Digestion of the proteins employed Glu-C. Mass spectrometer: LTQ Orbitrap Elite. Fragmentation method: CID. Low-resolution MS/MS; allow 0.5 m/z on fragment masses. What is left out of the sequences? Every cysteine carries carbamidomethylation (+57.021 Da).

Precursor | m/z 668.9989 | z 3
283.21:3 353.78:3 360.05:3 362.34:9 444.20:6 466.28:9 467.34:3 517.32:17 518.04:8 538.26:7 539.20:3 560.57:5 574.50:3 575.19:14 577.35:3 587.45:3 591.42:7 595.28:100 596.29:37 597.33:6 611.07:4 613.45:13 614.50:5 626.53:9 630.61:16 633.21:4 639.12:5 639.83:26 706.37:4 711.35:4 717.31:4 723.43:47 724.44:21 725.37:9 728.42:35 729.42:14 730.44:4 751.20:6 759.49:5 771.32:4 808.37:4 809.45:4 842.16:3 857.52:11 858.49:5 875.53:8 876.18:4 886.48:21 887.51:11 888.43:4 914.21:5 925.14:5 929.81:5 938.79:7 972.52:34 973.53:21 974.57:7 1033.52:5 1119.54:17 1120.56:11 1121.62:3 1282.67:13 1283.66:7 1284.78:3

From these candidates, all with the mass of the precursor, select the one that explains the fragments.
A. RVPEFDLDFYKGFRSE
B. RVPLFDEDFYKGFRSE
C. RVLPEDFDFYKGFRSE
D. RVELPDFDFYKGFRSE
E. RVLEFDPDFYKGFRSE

Answer: B (RVPLFDEDFYKGFRSE). b and y ions matched in the spectrum: 18 for A, 22 for B, 19 for C, 18 for D and 18 for E.

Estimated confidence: very strong
Labelled peaks: y5+ 595.28, y6+ 723.43, y5+ isotope 596.29, b6+ 728.42, b8+ 972.52, y7+ 886.48, b8+ isotope 973.53, y6+ isotope 724.44, b9+ 1119.54, y8++ 517.32, b6+ isotope 729.42, y9++ 575.19, b10+ 1282.67, b5+ 613.45, b7+ 857.52, b9+ isotope 1120.56, y7+ isotope 887.51, y6++ 362.34, b4+ 466.28, y14++ 875.53, y4+ 538.26, b10+ isotope 1283.66, b7+ isotope 858.49, y15++ 925.14, y8+ 1033.52, b5+ isotope 614.50, y4+ isotope 539.20, b4+ isotope 467.34, y5-H2O+ 577.35